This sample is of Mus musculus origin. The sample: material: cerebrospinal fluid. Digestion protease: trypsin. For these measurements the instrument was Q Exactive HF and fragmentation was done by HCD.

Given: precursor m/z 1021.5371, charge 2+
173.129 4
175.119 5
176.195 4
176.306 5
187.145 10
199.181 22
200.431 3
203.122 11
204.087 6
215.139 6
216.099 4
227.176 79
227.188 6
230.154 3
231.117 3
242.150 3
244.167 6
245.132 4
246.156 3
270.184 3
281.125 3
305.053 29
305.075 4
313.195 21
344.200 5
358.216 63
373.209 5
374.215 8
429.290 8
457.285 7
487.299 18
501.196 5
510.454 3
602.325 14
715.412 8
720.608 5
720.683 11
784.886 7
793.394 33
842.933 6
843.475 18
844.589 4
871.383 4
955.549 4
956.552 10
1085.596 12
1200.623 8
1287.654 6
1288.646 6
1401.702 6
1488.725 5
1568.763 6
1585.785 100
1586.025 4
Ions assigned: 175.12 y1 | 199.18 a2 | 203.12 MV-CO internal | 227.18 b2 | 231.12 MV internal | 242.15 IQ internal | 245.13 LM internal | 246.16 y2 | 344.20 LMV internal | 358.22 b3 | 374.22 y3 | 429.29 a4 | 457.29 b4 | 487.30 y4 | 501.20 PSNSD internal | 602.33 y5 | 715.41 y6 | 784.89 y14-NH3++ | 793.39 y14++ | 842.93 y15++ | 843.48 y7 | 956.55 y8 | 1085.60 y9 | 1200.62 y10 | 1287.65 y11 | 1401.70 y12 | 1488.73 y13 | 1568.76 y14-NH3 | 1585.79 y14
Putative peptide: ILMVPSNSDEIQLDIQAR (prob. 99%)
Chemical formula: C87H148N24O30S
Monoisotopic mass: 2041.0514 Da
Precursor mass error: +4.0 ppm
Explained intensity: 75%
Measured neutral mass: 2041.060 Da
Stretches of unproven order: none